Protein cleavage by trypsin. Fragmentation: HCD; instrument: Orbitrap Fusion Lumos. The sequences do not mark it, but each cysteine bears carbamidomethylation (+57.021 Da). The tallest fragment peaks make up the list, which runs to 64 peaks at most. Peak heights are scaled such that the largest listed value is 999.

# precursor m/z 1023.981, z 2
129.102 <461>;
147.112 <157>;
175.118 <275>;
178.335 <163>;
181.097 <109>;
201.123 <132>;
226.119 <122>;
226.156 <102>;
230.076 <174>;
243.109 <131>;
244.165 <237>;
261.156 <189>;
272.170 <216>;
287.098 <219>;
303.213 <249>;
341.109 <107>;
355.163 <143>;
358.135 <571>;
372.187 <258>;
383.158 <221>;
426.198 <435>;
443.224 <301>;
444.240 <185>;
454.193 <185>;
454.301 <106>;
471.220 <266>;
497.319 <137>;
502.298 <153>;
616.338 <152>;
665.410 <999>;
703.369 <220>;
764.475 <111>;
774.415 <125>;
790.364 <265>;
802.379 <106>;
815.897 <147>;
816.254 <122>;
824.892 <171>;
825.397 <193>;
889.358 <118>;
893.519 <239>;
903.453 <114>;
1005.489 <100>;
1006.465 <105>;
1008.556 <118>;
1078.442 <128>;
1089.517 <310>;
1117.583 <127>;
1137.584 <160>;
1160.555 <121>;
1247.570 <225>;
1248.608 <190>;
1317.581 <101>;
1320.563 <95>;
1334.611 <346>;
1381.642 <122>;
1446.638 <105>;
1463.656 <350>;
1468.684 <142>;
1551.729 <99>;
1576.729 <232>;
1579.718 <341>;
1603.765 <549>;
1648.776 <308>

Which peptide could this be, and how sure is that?
1. AGNDLIESSAGEEASNLQNK [confident]

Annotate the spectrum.
  129.102 y(1)-H2O+
  147.112 y(1)+
  243.109 b(3)+
  261.156 y(2)+
  287.098 int. GND
  341.109 b(4)-NH3+
  358.135 b(4)+
  372.187 y(3)-NH3+
  443.224 a(5)+
  454.193 b(5)-NH3+
  471.220 b(5)+
  502.298 y(4)+
  616.338 y(5)+
  703.369 y(6)+
  774.415 y(7)+
  903.453 y(8)+
  1089.517 y(10)+
  1160.555 y(11)+
  1247.570 y(12)+
  1317.581 y(13)-NH3+
  1334.611 y(13)+
  1446.638 y(14)-NH3+
  1463.656 y(14)+
  1576.729 y(15)+

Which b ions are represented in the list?
b3, b4 and b5.

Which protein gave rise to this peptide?
Dystonin (DST, Q03001), residues 6440 to 6459.

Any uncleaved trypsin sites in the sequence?
The peptide contains none.

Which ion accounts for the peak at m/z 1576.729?
The signal at m/z 1576.729 corresponds to y(15)+, namely the last 15 residues (IESSAGEEASNLQNK), charge 1+.